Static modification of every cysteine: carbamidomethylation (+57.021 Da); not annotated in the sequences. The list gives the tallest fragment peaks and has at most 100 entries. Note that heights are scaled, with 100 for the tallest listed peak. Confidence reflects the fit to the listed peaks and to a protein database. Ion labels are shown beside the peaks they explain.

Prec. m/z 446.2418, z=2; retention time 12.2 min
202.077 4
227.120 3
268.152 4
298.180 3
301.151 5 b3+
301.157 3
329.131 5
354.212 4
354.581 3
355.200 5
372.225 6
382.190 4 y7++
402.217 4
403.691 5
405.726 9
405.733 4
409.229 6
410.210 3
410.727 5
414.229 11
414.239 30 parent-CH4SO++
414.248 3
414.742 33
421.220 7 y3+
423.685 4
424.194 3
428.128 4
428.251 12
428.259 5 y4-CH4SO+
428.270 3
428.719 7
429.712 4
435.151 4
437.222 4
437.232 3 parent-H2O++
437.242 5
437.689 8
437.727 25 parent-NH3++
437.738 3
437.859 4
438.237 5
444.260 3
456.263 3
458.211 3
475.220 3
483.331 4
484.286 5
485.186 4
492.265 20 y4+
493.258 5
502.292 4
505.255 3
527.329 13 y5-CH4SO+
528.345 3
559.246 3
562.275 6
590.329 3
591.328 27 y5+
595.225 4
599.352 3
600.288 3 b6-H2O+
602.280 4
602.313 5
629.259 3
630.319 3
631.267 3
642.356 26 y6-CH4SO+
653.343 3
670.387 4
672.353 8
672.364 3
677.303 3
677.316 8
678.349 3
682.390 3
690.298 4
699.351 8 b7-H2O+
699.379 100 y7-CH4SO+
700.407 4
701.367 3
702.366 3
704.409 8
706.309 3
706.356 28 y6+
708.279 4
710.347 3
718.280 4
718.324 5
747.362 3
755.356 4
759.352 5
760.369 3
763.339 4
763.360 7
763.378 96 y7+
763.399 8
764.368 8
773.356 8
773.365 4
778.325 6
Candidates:
#1 KGDVAM(ox)VR: good, 95%
Modified residues: oxidation on M6
Explained intensity: 50%
Cleavages seen: 5 of 7
From protein: Elongation factor 1-alpha (tuf, A0ABY6HQ50)
Precursor neutral mass: 890.469 Da

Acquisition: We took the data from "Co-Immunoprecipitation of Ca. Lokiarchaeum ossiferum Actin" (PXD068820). Sample from Candidatus Lokiarchaeum ossiferum. Sample conditions: material: formaldehyde-crosslinked cell lysate; treatment: IgG beads (control); extract: immunoprecipitation, on-bead digest. The protease here was trypsin. The instrument in this experiment was timsTOF HT.